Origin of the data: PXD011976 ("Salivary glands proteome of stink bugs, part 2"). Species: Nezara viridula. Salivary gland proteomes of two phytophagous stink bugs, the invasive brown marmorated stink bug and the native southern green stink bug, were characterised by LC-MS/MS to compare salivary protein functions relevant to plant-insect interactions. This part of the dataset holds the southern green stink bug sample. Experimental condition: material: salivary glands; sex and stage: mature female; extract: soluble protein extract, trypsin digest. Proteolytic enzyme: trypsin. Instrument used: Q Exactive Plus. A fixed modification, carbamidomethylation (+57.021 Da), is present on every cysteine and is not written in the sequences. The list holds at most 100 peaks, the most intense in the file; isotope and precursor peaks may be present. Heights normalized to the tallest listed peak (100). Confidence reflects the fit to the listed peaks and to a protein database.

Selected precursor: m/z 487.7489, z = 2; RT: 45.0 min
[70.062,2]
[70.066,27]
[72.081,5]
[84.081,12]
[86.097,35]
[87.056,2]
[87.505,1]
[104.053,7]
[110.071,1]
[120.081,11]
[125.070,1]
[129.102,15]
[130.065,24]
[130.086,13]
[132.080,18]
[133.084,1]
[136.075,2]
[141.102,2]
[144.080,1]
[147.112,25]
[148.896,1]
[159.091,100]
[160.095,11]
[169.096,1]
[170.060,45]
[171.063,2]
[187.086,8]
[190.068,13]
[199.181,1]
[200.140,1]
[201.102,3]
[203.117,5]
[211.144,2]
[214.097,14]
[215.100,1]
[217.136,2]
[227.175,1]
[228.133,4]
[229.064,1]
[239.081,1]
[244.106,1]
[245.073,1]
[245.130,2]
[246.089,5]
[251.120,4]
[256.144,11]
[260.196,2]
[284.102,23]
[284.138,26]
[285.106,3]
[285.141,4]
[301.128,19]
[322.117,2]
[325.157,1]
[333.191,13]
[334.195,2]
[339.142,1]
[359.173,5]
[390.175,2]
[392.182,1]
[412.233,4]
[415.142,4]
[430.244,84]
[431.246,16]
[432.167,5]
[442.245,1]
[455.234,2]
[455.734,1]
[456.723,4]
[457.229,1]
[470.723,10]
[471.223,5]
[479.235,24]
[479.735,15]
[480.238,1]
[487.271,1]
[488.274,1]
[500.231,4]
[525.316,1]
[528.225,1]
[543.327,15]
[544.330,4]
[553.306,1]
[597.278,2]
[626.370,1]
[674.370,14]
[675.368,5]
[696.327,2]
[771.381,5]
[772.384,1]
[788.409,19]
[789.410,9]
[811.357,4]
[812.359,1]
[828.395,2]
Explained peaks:
* 147.112 = y1+
* 333.191 = y2+
* 430.244 = y3+
* 543.327 = y4+
* 674.370 = y5+
* 788.409 = y6+
* 301.128 = b2+
* 432.167 = b3+
* 129.102 = y1-H2O+
* 130.086 = y1-NH3+
* 412.233 = y3-H2O+
* 525.316 = y4-H2O+
* 771.381 = y6-NH3+
* 284.102 = b2-NH3+
* 415.142 = b3-NH3+
* 528.225 = b4-NH3+
* 811.357 = b6-NH3+
* 479.235 = p-NH3++
* 211.144 = internal LP
* 217.136 = internal ML-CO
* 245.130 = internal ML
* 246.089 = internal NM
* 256.144 = internal PW-CO
* 284.138 = internal PW
* 359.173 = internal NML
* 70.066 = imm P
* 84.081 = imm K-NH3
* 86.097 = imm L/I
* 87.056 = imm N
* 104.053 = imm M
* 159.091 = imm W
* 160.095 = imm W 13C
* 285.106 = b2-NH3+ 13C
* 285.141 = internal PW 13C
* 334.195 = y2+ 13C
* 431.246 = y3+ 13C
* 479.735 = p-NH3++ 13C
* 480.238 = p-NH3++ 13C2
* 544.330 = y4+ 13C
* 675.368 = y5+ 13C
* 772.384 = y6-NH3+ 13C
* 789.410 = y6+ 13C
* 812.359 = b6-NH3+ 13C
Proposed sequence: WNMLPWK
Probability correct: 99%
Modifications: none | Formula: C48H67N11O9S | Precursor error: -1.2 ppm | Share of listed intensity explained: 72% | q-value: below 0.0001 | Protein match: Alpha-amylase (NEZAVI_LOCUS2997, A0A9P0EBX9) | Protein's organism: Nezara viridula | Neutral mass: 973.483 Da | Residues the ladder does not order: none